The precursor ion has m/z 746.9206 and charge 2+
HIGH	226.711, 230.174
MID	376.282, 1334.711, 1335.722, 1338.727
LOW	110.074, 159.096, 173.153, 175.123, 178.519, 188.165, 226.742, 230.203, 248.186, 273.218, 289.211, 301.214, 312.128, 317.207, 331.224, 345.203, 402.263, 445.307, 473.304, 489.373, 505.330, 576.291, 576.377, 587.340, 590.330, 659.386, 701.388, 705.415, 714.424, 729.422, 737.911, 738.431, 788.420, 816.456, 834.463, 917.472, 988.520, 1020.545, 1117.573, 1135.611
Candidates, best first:
1) (+229.16)-ATAWEEAEK(+229.16) (0.99)
Monoisotopic mass: 1491.7975 Da
Mass error: +19.5 ppm
Explained intensity: 49%
Cleavages seen: 8 of 8
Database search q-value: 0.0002
Stretches of unproven order: none
Interpreted peaks: 159.10 = imm. W, 230.17 = tag ion, 273.22 = a1, 301.21 = b1, 376.28 = y1, 402.26 = b2, 445.31 = a3, 473.30 = b3, 505.33 = y2, 576.38 = y3, 659.39 = b4, 705.42 = y4, 737.91 = precursor-H2O(2+), 788.42 = b5, 816.46 = y5-H2O, 834.46 = y5, 917.47 = b6, 988.52 = b7, 1020.55 = y6, 1117.57 = b8

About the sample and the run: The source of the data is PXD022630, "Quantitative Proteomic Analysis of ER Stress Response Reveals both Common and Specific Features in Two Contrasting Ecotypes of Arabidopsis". Sample origin: Arabidopsis thaliana. Sample conditions: material: whole seedlings. The protein sample was treated with trypsin for digestion. Which instrument and fragmentation? Q Exactive and HCD.